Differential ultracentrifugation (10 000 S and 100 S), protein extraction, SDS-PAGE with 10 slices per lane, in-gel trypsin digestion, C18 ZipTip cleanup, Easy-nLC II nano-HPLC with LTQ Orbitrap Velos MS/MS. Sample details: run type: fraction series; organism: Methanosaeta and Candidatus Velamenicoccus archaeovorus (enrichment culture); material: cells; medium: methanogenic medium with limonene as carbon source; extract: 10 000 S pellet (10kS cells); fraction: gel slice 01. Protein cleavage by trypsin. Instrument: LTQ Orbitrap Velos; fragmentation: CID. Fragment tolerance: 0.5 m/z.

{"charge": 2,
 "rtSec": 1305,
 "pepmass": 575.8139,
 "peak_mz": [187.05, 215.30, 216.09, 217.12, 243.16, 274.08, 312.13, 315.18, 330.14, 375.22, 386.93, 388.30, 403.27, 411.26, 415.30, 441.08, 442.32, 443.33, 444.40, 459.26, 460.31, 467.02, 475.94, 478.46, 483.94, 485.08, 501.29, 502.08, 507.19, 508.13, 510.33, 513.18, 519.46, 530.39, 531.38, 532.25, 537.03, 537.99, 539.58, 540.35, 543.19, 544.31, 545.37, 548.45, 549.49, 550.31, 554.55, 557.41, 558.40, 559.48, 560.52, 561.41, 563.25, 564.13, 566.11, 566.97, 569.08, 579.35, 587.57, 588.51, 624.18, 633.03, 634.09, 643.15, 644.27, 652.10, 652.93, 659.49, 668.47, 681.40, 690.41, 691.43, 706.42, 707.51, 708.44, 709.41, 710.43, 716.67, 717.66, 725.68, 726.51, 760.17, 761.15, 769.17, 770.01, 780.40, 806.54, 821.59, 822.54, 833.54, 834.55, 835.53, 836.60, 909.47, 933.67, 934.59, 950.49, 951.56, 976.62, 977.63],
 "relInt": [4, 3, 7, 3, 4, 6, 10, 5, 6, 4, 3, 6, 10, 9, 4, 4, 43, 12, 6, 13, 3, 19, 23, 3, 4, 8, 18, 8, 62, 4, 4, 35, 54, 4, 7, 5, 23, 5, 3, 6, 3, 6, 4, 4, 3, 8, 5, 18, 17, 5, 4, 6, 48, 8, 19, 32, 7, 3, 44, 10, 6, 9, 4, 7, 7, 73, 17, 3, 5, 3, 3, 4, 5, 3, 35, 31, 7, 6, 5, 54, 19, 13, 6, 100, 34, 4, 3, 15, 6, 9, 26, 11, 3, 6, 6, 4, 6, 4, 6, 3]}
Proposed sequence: ISEIEHPAVR 99%
Modifications: none; Theoretical neutral mass: 1149.6142 Da; Error: -0.8 ppm; Intensity explained: 22%; Backbone bonds with an ion: 8 of 9; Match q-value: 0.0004; Precursor neutral mass: 1149.613 Da
Matched peaks: y_4 at 442.32, y_5 at 579.35, y_6 at 708.44, y_7 at 821.59, y_7^2 at 411.26, y_8 at 950.49, y_8^2 at 475.94, y_9^2 at 519.46, b_3 at 330.14, b_7 at 806.54, b_9 at 976.62, y_6-18 at 690.41, y_8-18^2 at 467.02, b_3-18 at 312.13, a_4 at 415.30, precursor-18^2 at 566.97, y_7 iso1 at 822.54, y_8 iso1 at 951.56, b_9 iso1 at 977.63